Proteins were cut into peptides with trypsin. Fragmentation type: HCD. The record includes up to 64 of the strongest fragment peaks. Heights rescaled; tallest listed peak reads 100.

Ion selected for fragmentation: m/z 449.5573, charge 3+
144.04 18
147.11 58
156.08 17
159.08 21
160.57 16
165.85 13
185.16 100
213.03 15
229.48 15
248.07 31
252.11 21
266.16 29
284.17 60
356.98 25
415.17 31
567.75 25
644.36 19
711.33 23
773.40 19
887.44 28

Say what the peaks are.
147.11  y1
284.17  y2
644.36  y5
773.40  y6
887.44  y7
567.75  y9++
266.16  y2-H2O
185.16  a2
248.07  internal-SC(+57.02)

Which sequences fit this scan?
VISC(+57.02)NENFVHK (high, 99%)

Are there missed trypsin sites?
No.

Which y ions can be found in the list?
y1, y2, y5, y6, y7 and y9.

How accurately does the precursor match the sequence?
Theoretical m/z = 449.5556, thus error = +3.9 ppm.